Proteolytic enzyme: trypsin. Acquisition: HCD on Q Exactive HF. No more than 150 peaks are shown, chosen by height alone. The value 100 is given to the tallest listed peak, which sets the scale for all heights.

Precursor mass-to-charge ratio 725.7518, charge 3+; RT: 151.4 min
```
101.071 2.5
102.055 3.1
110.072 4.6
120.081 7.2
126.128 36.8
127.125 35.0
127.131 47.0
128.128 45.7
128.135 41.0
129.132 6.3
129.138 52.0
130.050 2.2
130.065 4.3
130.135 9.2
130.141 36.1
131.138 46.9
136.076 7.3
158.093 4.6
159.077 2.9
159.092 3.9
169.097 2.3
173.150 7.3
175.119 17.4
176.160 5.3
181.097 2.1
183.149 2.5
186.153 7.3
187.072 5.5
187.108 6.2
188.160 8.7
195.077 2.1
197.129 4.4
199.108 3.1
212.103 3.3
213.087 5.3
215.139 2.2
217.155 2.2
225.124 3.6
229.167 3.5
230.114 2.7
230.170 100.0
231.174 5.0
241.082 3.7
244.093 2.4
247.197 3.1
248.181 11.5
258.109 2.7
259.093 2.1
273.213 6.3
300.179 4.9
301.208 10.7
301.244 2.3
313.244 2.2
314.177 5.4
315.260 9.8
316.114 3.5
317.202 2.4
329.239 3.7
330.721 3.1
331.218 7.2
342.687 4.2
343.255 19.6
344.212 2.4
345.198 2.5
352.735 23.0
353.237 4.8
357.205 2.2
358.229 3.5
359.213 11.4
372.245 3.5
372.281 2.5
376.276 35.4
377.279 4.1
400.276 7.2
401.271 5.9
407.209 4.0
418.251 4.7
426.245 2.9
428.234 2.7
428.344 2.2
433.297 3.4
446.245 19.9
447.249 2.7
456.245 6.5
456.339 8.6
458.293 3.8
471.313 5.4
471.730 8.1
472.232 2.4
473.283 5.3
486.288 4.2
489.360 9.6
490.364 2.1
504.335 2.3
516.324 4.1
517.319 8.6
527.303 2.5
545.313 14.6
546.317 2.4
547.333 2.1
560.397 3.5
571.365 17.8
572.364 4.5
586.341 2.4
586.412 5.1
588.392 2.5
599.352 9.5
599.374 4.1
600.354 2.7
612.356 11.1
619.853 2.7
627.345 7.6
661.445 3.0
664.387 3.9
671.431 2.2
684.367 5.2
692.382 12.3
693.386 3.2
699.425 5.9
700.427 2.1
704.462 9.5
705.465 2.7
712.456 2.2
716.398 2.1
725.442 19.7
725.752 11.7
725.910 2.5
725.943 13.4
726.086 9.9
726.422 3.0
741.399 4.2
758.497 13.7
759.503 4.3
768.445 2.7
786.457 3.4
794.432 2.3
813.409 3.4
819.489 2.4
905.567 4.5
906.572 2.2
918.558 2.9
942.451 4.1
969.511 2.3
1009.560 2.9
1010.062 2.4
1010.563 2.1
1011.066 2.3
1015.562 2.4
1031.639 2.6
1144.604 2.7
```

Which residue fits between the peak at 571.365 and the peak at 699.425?
The gap amounts to 128.060; the matching residue is glutamine (Q) at residue mass 128.059.

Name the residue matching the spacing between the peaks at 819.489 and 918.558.
Between the peaks lies a gap of 99.069, matching valine (V), for which the residue mass is 99.068.

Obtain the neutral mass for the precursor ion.
Mass (neutral) 2174.234 Da, computed as (m/z − 1.00728) × 3.

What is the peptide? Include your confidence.
[+229.1629]-LIDQSTQEIVDTAK[+229.1629]R [firm]

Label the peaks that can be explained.
101.071 → imm Q
102.055 → imm E
126.128 → tag reporter
127.125 → tag reporter
127.131 → tag reporter
128.128 → tag reporter
128.135 → tag reporter
129.132 → tag reporter
129.138 → tag reporter
130.135 → tag reporter
130.141 → tag reporter
131.138 → tag reporter
158.093 → y1-NH3
175.119 → y1
230.170 → tag ion
231.174 → tag ion M+1
315.260 → a1
343.255 → b1
352.735 → y4²⁺
353.237 → y4²⁺ M+1
428.344 → a2
456.339 → b2
516.324 → y7²⁺
571.365 → b3
572.364 → b3 M+1
671.431 → a4
699.425 → b4
700.427 → b4 M+1
704.462 → y4
705.465 → y4 M+1
725.752 → parent³⁺
726.086 → parent³⁺ M+1
726.422 → parent³⁺ M+2
768.445 → b5-H2O
786.457 → b5
794.432 → y12-NH3²⁺
819.489 → y5
918.558 → y6
1015.562 → b7
1031.639 → y7
1144.604 → b8